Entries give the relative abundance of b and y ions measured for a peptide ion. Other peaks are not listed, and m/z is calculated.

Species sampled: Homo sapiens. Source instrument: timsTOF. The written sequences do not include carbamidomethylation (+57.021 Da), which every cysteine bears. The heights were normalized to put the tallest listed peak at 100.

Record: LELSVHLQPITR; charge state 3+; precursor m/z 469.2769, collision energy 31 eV
432.756 [100] [y7^2]
482.290 [34] [y8^2]
486.303 [30] [y4]
525.806 [37] [y9^2]
582.348 [22] [y10^2]
614.362 [48] [y5]
646.870 [22] [y11^2]
679.377 [31] [b6]
727.446 [67] [y6]
864.505 [41] [y7]
963.573 [9] [y8]

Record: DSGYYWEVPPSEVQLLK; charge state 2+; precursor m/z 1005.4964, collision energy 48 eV
260.088 [52] [b3]
501.340 [100] [y4]
586.214 [91] [b5]
772.294 [51] [b6]
901.336 [39] [b7]
1000.405 [48] [b8]
1010.588 [60] [y9]
1109.656 [51] [y10]
1238.699 [72] [y11]

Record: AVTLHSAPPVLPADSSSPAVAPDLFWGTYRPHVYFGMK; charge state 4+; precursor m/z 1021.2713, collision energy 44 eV
385.245 [43] [b4]
482.243 [95] [y4]
522.303 [40] [b5]
543.819 [93] [b11^2]
609.336 [41] [b6]
680.373 [100] [b7]
685.377 [54] [b14^2]
728.364 [64] [y12^2]
728.893 [54] [b15^2]
777.425 [49] [b8]
874.478 [7] [b9]
881.434 [30] [y7]
899.970 [36] [b19^2]
949.505 [45] [b20^2]
973.547 [44] [b10]
978.487 [22] [y8]
985.023 [44] [b21^2]
1057.520 [67] [y17^2]
1086.631 [60] [b11]
1093.038 [38] [y18^2]
1142.572 [53] [y19^2]
1226.617 [66] [y21^2]
1270.133 [42] [y22^2]
1313.649 [21] [y23^2]
1314.179 [50] [b26^2]
1498.724 [74] [y27^2]

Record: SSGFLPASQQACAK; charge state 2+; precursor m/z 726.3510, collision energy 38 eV
232.093 [32] [b3]
378.181 [40] [y3]
379.161 [17] [b4]
449.218 [49] [y4]
492.245 [37] [b5]
577.276 [7] [y5]
705.335 [15] [y6]
792.367 [33] [y7]
863.404 [26] [y8]
960.457 [100] [y9]
1003.484 [17] [b10]
1073.541 [13] [y10]
1074.521 [29] [b11]